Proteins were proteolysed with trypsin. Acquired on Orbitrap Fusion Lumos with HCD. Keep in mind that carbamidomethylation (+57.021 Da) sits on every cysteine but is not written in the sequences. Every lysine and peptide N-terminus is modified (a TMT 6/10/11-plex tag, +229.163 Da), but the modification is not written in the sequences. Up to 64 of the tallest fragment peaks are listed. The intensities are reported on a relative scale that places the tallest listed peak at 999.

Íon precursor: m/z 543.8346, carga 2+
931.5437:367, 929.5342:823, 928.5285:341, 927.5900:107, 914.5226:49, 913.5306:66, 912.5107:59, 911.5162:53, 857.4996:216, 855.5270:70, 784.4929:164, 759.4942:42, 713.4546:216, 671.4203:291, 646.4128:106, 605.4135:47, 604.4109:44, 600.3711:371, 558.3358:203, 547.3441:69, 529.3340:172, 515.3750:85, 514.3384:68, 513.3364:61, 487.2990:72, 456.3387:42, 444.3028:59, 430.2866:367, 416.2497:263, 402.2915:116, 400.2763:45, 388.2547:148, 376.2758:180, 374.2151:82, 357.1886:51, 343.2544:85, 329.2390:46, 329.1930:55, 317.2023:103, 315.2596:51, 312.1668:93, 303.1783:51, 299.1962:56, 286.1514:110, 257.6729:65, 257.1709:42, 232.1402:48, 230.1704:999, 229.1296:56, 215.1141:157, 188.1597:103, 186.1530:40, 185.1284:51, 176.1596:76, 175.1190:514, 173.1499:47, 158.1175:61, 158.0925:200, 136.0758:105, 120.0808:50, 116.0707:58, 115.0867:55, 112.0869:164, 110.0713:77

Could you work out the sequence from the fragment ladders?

With m/z 543.8346 and charge 2+, the precursor has a neutral mass of 1085.655 Da.

y series read C-terminus first; origin at water plus a proton (19.018):
y1 175.1190: +156.1012 = R
y2 232.1402: +57.0212 = G
y3 303.1783: +71.0381 = A
y4 374.2151: +71.0368 = A
y5 487.2990: +113.0839 = L/I
y6 558.3358: +71.0368 = A
y7 671.4203: +113.0845 = L/I
MH+ - last y ion: 415.24 = W with the terminal +229.16

b ions read from the N-terminal end; the starting point is a proton (1.007):
b1 416.2497: +415.2424 = W with the terminal +229.16
b2 529.3340: +113.0843 = L/I
b3 600.3711: +71.0371 = A
b4 713.4546: +113.0835 = L/I
b5 784.4929: +71.0383 = A
b6 855.5270: +71.0341 = A
Remainder from the last b ion to MH+ minus water: 213.12 = a gap, perhaps G + R, or N + V

So the match is WLAIAAGR, and its mass works out to 1085.655 Da. Note that the steps do not separate L from I.

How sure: 99%
Peak identities: y1 = 175.1190, y2 = 232.1402, y3 = 303.1783, y4 = 374.2151, y5 = 487.2990, y6 = 558.3358, y7 = 671.4203, b1 = 416.2497, b2 = 529.3340, b3 = 600.3711, b4 = 713.4546, b5 = 784.4929, b6 = 855.5270, y1-17 = 158.0925, y2-17 = 215.1141, y3-17 = 286.1514, y4-17 = 357.1886, a1 = 388.2547, imm. R-17 = 112.0869, intact tag = 230.1704